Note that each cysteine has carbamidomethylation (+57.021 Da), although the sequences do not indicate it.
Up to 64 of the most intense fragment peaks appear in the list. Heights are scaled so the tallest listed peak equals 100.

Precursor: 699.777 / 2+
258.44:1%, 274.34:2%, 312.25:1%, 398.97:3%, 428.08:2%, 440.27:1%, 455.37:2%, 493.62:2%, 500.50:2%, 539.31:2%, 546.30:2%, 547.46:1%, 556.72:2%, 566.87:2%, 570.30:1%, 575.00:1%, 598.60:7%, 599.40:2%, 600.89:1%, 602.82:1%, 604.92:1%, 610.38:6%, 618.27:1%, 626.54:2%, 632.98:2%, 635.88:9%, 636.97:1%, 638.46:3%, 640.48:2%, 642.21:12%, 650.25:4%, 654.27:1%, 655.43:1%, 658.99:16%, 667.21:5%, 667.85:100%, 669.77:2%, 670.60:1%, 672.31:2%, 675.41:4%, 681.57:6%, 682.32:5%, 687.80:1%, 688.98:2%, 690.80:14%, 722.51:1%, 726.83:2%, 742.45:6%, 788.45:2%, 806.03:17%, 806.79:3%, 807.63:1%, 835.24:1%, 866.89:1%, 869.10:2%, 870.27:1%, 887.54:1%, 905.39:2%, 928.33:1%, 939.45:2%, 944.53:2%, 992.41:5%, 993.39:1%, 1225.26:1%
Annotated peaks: y3 +SHR = 398.97, y5 +EM[Oxidation] = 675.41, y6 +M = 806.03, y8 +SV = 992.41, y10^2 +GM[Oxidation] = 598.60, y11^2 +S = 642.21, prec-H2O^2 = 690.80, y8+i = 993.39
Peptide call: DSGM[Oxidation]SVMEM[Oxidation]SHR
ID confidence: probable, 95%
Other candidates: DSGM[Oxidation]SVM[Oxidation]EMSHR (unlikely, 5%)
The doubt is over which residue is modified.
PTMs: oxidation on M4 and oxidation on M9
Elemental formula: C52H87N17O22S3
Calculated monoisotopic mass: 1397.5374 Da
Intensity explained: 21%
Bonds covered: 6 of 11
Order not fixed by the main ion series: G3-M4, S5-V6, E8-M9, S10-R12

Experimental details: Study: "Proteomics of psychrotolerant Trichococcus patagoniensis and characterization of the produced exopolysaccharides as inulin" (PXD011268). The sample under study is from Trichococcus patagoniensis. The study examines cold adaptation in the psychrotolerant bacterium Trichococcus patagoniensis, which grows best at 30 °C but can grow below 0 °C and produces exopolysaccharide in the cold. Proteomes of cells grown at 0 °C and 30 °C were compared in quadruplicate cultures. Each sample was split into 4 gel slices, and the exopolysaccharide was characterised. Peptides were generated by digestion with trypsin. Acquired on LTQ Orbitrap with CID. Low-resolution MS/MS; allow 0.5 m/z on fragment masses.